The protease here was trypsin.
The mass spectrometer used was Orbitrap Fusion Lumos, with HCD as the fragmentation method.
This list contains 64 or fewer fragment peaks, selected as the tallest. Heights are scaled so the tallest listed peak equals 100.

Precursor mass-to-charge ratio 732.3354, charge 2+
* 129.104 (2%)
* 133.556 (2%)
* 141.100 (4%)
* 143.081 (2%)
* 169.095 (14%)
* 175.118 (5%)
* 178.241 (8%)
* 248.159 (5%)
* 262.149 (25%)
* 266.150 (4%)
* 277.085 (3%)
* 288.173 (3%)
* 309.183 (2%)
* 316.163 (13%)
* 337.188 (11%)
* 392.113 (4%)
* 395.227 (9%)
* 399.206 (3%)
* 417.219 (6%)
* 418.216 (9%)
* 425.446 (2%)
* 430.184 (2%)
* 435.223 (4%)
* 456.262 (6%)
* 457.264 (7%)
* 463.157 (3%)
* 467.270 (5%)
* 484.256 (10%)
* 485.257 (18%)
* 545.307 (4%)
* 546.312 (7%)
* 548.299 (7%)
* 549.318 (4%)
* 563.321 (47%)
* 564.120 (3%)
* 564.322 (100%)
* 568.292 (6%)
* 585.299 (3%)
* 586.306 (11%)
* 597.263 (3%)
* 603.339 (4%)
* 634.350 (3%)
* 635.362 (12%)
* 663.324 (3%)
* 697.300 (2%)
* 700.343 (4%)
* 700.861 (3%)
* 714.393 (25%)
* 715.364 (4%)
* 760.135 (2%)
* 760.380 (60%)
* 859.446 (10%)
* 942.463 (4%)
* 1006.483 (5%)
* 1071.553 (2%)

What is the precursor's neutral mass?
By the relation M = (m/z − 1.00728) × 2, M is 1462.656 Da.

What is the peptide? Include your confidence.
{"AAADEM(ox)VPDMNKR": "near certain"}

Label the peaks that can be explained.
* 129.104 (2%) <unknown>
* 133.556 (2%) <unknown>
* 141.100 (4%) <unknown>
* 143.081 (2%) <b2>
* 169.095 (14%) <unknown>
* 175.118 (5%) <y1>
* 178.241 (8%) <unknown>
* 248.159 (5%) <unknown>
* 262.149 (25%) <unknown>
* 266.150 (4%) <unknown>
* 277.085 (3%) <unknown>
* 288.173 (3%) <unknown>
* 309.183 (2%) <unknown>
* 316.163 (13%) <unknown>
* 337.188 (11%) <unknown>
* 392.113 (4%) <unknown>
* 395.227 (9%) <unknown>
* 399.206 (3%) <unknown>
* 417.219 (6%) <unknown>
* 418.216 (9%) <unknown>
* 425.446 (2%) <unknown>
* 430.184 (2%) <unknown>
* 435.223 (4%) <unknown>
* 456.262 (6%) <unknown>
* 457.264 (7%) <unknown>
* 463.157 (3%) <unknown>
* 467.270 (5%) <unknown>
* 484.256 (10%) <unknown>
* 485.257 (18%) <unknown>
* 545.307 (4%) <unknown>
* 546.312 (7%) <unknown>
* 548.299 (7%) <y4>
* 549.318 (4%) <unknown>
* 563.321 (47%) <unknown>
* 564.120 (3%) <unknown>
* 564.322 (100%) <unknown>
* 568.292 (6%) <unknown>
* 585.299 (3%) <unknown>
* 586.306 (11%) <unknown>
* 597.263 (3%) <unknown>
* 603.339 (4%) <unknown>
* 634.350 (3%) <unknown>
* 635.362 (12%) <unknown>
* 663.324 (3%) <y5>
* 697.300 (2%) <unknown>
* 700.343 (4%) <unknown>
* 700.861 (3%) <unknown>
* 714.393 (25%) <unknown>
* 715.364 (4%) <unknown>
* 760.135 (2%) <unknown>
* 760.380 (60%) <y6>
* 859.446 (10%) <y7>
* 942.463 (4%) <unknown>
* 1006.483 (5%) <y8>
* 1071.553 (2%) <unknown>

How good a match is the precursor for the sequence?
m/z (calc) = 732.3345; error = +1.2 ppm.